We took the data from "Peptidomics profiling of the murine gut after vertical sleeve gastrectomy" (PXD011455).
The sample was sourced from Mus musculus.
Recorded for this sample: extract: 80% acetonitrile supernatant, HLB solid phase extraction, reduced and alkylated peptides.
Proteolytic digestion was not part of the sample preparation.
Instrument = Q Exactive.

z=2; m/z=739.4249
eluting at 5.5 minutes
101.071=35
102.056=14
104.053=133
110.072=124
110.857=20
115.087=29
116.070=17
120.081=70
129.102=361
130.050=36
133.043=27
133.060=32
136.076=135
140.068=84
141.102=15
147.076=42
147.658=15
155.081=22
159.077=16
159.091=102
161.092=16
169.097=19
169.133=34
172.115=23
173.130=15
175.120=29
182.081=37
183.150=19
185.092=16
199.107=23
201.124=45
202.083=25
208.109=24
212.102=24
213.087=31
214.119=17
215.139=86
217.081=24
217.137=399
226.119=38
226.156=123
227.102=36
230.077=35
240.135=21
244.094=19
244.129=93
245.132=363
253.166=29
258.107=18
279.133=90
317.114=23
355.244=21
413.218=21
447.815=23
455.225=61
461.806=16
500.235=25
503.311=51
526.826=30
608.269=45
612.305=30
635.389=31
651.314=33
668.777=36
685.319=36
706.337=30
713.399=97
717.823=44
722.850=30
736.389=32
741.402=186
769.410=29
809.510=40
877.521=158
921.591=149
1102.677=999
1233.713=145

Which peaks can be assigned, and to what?
182.081 is y1, 635.389 is y5, 877.521 is y7, 503.311 is y8++, 1102.677 is y9, 1233.713 is y10, 245.132 is b2, 217.137 is a2, 226.156 is int. PK, 104.053 is imm M, 136.076 is imm Y

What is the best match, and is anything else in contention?
MLMPKKNRIAIY
Assignment confidence: 98%

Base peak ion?
Ion: y9. m/z: 1102.677. Corresponds to the last 9 residues (PKKNRIAIY), charge 1+.